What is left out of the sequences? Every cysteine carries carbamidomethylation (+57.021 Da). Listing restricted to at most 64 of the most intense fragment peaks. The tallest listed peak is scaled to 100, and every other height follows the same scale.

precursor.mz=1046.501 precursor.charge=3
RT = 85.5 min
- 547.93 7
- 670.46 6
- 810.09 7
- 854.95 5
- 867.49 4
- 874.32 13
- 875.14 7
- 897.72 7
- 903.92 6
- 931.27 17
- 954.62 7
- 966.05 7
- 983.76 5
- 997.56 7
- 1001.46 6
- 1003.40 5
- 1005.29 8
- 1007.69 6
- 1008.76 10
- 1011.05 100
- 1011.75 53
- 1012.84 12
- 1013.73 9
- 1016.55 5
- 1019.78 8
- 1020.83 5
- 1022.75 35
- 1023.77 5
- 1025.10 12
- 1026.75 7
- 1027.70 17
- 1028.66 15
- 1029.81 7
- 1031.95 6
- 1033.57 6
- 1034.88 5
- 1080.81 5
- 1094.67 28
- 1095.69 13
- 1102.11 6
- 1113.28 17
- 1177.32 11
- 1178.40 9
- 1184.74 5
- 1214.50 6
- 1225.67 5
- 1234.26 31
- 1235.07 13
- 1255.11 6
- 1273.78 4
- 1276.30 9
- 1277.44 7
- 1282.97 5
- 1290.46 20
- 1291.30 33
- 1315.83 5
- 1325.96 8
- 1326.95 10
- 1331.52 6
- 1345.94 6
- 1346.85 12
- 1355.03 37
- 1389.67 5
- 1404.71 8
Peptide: DVDVQIDQEAYLPEEIAGGVEIYN[Deamidated]GDRK isolated at M+1 70%
Neutral mass: 3136.481 Da (M+1 peak)
Fragment matches:
874.32	y16++
931.27	y17++
1234.26	y22++
1290.46	y23++
1355.03	y24++
1113.28	b10
1276.30	b11
1389.67	b12
1331.52	b24++
1277.44	b11 isotope

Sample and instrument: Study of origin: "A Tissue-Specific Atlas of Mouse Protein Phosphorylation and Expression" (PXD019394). In terms of species, the sample is from Mus musculus. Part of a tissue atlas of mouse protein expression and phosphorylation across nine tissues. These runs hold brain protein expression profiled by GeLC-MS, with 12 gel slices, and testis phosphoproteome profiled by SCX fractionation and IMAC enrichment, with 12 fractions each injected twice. Experimental condition: run type: fraction series; material: brain; extract: whole proteome, in-gel tryptic digest; fraction: 10. The proteins underwent trypsin digestion. How were the spectra acquired? On LTQ Orbitrap, using CID. Fragment masses are of low resolution, good to about 0.5 m/z.